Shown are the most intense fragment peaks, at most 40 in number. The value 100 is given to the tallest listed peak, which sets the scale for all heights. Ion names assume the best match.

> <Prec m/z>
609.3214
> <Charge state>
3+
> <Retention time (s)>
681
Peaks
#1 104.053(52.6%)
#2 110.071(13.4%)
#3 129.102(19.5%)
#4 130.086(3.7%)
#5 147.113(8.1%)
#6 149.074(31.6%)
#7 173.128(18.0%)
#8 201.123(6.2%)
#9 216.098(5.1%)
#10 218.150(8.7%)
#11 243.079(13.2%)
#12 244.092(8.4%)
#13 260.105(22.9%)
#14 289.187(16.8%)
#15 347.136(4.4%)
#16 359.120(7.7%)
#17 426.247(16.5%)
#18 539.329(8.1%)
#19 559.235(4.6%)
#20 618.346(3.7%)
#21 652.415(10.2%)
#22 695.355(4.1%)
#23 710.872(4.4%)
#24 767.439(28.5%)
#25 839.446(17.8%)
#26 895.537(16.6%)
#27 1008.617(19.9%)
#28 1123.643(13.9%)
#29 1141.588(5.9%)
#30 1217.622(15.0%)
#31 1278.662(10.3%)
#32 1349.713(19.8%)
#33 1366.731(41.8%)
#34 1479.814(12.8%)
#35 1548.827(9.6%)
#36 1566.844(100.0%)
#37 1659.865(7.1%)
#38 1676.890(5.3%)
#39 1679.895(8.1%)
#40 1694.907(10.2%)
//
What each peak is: 104.053: imm(M); 110.071: imm(H); 129.102: y1-H2O; 130.086: y1-NH3; 147.113: y1; 201.123: y2-NH3; 216.098: int QS; 218.150: y2; 243.079: b2-NH3; 244.092: int NE; 260.105: b2; 289.187: y3; 347.136: b3; 359.120: int NED; 426.247: y4; 539.329: y5; 652.415: y6; 767.439: y7; 839.446: y15-NH3++; 895.537: y8; 1008.617: y9; 1123.643: y10; 1349.713: y12-NH3; 1366.731: y12; 1479.814: y13; 1548.827: y14-H2O; 1566.844: y14; 1676.890: y15-H2O; 1694.907: y15
Potential peptides:
1) MQSINEDLKDILHAAK	0.99
Monoisotopic mass: 1824.9404 Da
Error: +1.1 ppm
Backbone bonds with an ion: 14 of 15
Observed mass: 1824.942 Da

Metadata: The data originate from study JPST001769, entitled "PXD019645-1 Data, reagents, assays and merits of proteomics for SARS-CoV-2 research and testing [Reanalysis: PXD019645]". The digesting enzyme was trypsin. Instrument = Orbitrap Fusion Lumos.